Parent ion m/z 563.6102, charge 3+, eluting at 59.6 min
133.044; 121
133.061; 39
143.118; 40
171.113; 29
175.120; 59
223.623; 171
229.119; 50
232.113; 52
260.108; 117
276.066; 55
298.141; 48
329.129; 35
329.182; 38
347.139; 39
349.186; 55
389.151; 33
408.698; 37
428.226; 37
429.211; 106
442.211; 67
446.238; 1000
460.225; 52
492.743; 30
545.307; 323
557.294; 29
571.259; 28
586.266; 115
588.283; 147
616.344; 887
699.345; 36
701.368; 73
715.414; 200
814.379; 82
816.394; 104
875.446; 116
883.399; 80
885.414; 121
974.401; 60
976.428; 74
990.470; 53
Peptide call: M[+15.9949]QS[-18.0106]LQLDC[+57.0215]VAVPSSR (confidence 85%)
Theoretical neutral mass: 1687.8022 Da | Mass error: +3.9 ppm | Intensity explained: 77% | Protein: Receptor-interacting serine/threonine-protein kinase 1 (RIPK1, Q13546) | Species: Homo sapiens | Observed mass: 1687.809 Da | Residues whose order the peaks leave open: M1-Q5
Fragment assignments: imm(C(cam)) at 133.04 | int VA-28 at 143.12 | int VA at 171.11 | y1 at 175.12 | y4(2+) at 223.62 | int LD at 229.12 | int C[+57.0215]V-28 at 232.11 | int C[+57.0215]V at 260.11 | int DC[+57.0215] at 276.07 | y3 at 349.19 | int LDC[+57.0215] at 389.15 | y4-18 at 428.23 | y4-17 at 429.21 | y4 at 446.24 | y5 at 545.31 | b5 at 586.27 | y6 at 616.34 | b6 at 699.35 | y7 at 715.41 | b7 at 814.38 | y8 at 875.45 | y9 at 990.47

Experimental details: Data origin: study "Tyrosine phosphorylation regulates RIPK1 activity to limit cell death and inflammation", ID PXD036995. Organism: Homo sapiens. Sample conditions: strain: HEK293T; material: cells; genotype: overexpression of Flag-tagged human RIPK1; treatment: anti-Flag pull-down of Flag-RIPK1; extract: anti-Flag immunoprecipitate, in-gel tryptic digest. Digest: trypsin. Note that the data were acquired on Orbitrap Fusion with HCD fragmentation.